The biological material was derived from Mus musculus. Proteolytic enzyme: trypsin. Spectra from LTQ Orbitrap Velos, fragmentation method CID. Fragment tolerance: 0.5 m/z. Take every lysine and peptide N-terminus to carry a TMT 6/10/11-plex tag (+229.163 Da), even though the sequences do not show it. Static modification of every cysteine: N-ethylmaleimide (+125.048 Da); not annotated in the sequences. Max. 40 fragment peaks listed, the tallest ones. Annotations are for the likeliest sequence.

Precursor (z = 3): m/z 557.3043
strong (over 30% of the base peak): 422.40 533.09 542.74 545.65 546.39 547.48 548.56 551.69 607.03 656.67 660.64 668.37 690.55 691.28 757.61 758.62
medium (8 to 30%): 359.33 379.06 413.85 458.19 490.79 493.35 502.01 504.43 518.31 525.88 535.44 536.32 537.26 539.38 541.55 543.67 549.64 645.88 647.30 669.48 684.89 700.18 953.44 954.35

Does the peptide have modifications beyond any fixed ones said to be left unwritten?
No, there is none to report.

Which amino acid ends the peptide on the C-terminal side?
Arginine [R].

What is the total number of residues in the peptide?
It contains 12 residues.

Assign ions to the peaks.
359.33 = y3 or b4^2, 458.19 = y4, 502.01 = b6^2, 545.65 = y9^2, 551.69 = p-H2O^3, 607.03 = b8^2, 647.30 = b9-H2O^2, 656.67 = b9^2, 668.37 = y6, 669.48 = y6 iso1, 700.18 = b10^2, 953.44 = y8

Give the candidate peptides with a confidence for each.
RGHHGCPLVSPR (confidence 95%)

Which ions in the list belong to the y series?
y4, y6, y8 and y9.

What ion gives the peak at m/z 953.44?
The ion at m/z 953.44 is y8, corresponding to the last 8 residues (GCPLVSPR), charge 1+.

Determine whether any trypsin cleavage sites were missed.
1, located after R1.

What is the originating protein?
Protein ABHD15 (Abhd15, Q5F2F2), residues 185 to 196.